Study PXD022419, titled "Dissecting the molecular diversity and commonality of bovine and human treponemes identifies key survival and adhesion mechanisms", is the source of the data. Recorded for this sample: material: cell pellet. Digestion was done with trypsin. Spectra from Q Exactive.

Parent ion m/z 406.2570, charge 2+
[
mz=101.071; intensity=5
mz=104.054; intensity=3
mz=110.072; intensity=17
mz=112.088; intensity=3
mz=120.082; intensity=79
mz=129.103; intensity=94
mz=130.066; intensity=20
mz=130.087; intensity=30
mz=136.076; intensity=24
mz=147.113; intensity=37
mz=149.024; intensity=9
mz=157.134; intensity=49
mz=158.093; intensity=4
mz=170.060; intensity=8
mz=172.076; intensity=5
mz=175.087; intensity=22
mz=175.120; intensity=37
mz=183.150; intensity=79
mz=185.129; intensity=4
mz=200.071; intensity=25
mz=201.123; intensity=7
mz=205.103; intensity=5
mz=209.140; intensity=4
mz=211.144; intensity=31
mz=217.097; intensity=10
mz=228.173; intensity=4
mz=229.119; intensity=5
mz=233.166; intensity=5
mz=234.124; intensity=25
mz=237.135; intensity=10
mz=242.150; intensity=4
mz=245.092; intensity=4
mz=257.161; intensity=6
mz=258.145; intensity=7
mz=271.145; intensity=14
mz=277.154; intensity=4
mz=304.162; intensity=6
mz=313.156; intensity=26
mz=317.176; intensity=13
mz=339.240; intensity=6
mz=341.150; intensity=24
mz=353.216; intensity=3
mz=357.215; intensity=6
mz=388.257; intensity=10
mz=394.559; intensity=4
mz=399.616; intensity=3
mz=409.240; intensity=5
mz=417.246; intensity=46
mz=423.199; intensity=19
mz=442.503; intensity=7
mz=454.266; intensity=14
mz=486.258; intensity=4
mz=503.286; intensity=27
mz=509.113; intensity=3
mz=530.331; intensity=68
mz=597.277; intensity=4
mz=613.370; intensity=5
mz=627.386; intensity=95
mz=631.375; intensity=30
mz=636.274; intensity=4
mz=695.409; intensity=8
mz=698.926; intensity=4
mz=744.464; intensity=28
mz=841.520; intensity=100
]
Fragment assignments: imm(R-NH3) at 112.088, a2 at 157.134, y1-NH3 at 158.093, y1 at 175.120, b2 at 185.129, y2 at 304.162, y3 at 417.246, y4 at 530.331, y5 at 627.386
Rank 1: ALPIIER (favoured, 75%); else AIPLLER (outside chance, 25%)
Neutral mass: 810.499 Da
Apparently also in the isolation window: NFLPLKDLQK, 3+, precursor 405.91. Ions: y1 at 147.113, y3 at 388.257, y4 at 503.286, y5 at 631.375, y6 at 744.464, y7 at 841.520